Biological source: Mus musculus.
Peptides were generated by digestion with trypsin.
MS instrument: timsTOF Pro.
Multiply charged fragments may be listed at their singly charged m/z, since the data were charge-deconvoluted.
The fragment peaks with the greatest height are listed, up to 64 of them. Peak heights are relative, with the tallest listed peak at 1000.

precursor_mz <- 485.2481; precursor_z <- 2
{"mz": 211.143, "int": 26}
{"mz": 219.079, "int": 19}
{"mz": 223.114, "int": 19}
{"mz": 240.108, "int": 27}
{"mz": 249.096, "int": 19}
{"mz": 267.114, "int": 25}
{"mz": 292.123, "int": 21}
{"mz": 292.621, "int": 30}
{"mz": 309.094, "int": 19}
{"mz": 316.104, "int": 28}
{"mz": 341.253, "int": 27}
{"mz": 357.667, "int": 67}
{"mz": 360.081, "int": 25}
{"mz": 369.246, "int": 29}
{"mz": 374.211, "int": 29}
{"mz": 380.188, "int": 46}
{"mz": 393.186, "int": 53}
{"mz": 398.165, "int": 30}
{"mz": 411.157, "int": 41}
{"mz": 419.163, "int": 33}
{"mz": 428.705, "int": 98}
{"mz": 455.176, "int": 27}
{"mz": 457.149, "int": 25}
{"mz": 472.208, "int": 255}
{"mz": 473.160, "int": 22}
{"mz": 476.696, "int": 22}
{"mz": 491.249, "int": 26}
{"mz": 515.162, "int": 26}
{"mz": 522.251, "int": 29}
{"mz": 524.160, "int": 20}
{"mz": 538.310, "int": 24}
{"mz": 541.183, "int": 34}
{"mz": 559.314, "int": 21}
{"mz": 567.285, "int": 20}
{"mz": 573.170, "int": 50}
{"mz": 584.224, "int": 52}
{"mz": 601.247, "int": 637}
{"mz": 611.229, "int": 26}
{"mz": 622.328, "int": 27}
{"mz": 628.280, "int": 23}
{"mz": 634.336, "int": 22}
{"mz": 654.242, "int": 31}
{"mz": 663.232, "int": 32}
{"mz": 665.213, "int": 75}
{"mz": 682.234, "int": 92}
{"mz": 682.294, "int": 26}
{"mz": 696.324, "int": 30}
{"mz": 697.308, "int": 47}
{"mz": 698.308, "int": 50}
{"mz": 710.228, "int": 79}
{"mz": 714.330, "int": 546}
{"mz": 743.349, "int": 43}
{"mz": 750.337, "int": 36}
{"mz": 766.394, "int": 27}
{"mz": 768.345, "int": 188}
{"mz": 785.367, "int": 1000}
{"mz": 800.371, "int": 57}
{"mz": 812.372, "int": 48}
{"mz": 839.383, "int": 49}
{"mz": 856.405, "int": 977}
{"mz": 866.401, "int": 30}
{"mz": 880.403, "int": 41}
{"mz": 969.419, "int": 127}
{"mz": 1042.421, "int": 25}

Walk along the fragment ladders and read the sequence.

A precursor at m/z 485.2481 with charge 2+ means a neutral mass of 968.482 Da.

Reading the y ions from the C-terminus, with water plus a proton (19.018) as the start:
y(n) 472.208: +453.190 = a gap, not read here
y(n) 601.247: +129.039 = E
y(n) 714.330: +113.083 = L/I
y(n) 785.367: +71.037 = A
y(n) 856.405: +71.038 = A
The last y ion falls 113.08 short of MH+, which corresponds to L/I

So far the sequence reads LAALE(453.190 Da), with masses in place of the unread parts. Read L as L or I.

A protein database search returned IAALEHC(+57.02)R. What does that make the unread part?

453.190: HC(+57.02)R, 453.191 by calculation
Peptide mass: 968.486 Da (calculated).

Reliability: firm
Peak annotations: {"472.208": "y3 +HC(+57.02)R", "601.247": "y4 +E", "714.330": "y5 +L", "357.667": "y5 2+", "785.367": "y6 +A", "393.186": "y6 2+", "856.405": "y7 +A", "428.705": "y7 2+", "369.246": "b4", "455.176": "y3-NH3", "584.224": "y4-NH3", "292.123": "y4-H2O 2+", "696.324": "y5-H2O", "697.308": "y5-NH3", "768.345": "y6-NH3", "839.383": "y7-NH3", "341.253": "a4", "380.188": "int(LEH)"}